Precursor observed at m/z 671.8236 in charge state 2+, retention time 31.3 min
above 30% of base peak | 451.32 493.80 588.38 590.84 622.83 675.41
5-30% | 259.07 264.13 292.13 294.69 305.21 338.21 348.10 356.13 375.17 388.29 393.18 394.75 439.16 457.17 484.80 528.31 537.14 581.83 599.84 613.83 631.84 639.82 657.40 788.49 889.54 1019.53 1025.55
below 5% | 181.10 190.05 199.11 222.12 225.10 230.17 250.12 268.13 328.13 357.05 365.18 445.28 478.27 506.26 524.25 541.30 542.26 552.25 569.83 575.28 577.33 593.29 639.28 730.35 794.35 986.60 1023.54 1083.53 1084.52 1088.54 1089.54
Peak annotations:
| m/z | ion |
|---|---|
| 181.10 | int. PT-H2O |
| 190.05 | b1 |
| 199.11 | int. PT |
| 225.10 | int. SH |
| 259.07 | b2-H3PO4 |
| 305.21 | intact tag |
| 356.13 | b3-H3PO4 |
| 357.05 | b2 |
| 394.75 | y4++ |
| 445.28 | y5++ |
| 451.32 | y1 |
| 457.17 | b4-H3PO4 |
| 484.80 | y6-H2O++ |
| 493.80 | y6++ |
| 528.31 | y7-H3PO4++ |
| 537.14 | b4-H2O |
| 588.38 | y2 |
| 622.83 | precursor-H3PO4++ |
| 639.82 | precursor-CH4SO++ |
| 657.40 | y3-H2O |
| 675.41 | y3 |
| 788.49 | y4 |
| 794.35 | b7-H3PO4 |
| 889.54 | y5 |
| 986.60 | y6 |
Best candidate: (ac)-M(ox)S(ph)PTISHK(tmtpro)
Probability: 99%
Other possibilities: none found
Precursor mass error: +0.2 ppm | Explained intensity: 56% | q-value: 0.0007 | Protein: Acetyl-coenzyme A transporter 1 (SLC33A1, O00400) | Location: 1-8 | Organism: Homo sapiens | Observed mass: 1341.633 Da | Order not shown by the fragments: none

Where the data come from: The sample analysed here came from Homo sapiens. Sample conditions: run type: fraction series; extract: Fe-NTA phosphopeptide enrichment; fraction: 11. Peptides were produced with trypsin as the protease. The peptide ions were fragmented by HCD; the mass spectrometer was Orbitrap Ascend.